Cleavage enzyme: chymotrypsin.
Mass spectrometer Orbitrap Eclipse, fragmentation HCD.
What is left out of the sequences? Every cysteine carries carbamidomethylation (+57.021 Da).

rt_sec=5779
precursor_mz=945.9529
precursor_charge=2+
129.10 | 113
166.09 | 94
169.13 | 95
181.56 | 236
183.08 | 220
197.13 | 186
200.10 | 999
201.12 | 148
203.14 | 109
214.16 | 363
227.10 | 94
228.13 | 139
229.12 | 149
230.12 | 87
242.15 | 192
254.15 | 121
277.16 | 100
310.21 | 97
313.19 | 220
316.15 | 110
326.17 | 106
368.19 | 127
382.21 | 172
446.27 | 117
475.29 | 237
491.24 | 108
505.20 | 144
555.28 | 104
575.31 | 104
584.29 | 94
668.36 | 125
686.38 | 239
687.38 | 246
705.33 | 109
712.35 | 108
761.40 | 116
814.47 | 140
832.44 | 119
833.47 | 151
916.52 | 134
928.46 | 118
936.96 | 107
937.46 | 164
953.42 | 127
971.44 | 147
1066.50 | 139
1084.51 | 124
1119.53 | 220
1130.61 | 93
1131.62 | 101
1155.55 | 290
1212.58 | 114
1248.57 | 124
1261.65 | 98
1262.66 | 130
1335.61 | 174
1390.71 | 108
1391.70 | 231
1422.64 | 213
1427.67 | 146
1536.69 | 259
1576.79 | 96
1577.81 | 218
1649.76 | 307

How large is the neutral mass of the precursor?
Subtract 1.00728 from the m/z and multiply the result by 2: 1889.891 Da.

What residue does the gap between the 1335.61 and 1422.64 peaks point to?
The gap is 87.03, which matches serine (S), residue mass 87.03.

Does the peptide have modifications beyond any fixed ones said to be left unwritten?
No, none to report.

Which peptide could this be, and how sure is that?
#1 QILNSSEGDWWEARSL [very strong, 98%]

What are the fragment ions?
y4	446.27
y5	575.31
y6	761.40
y9	1119.53
y10	1248.57
y11	1335.61
y12	1422.64
y13	1536.69
y14	1649.76
b2	242.15
y2-H2O	201.12
a2	214.16
p-H2O²⁺	936.96
p-NH3²⁺	937.46
Apparently also in the isolation window: DIAFHQDGSLAGTGGLDAF/2 at m/z 946.45, with y1 166.09, b2 229.12, b5 584.29, b6 712.35, b10 1084.51, b11 1155.55, b12 1212.58, b15 1427.67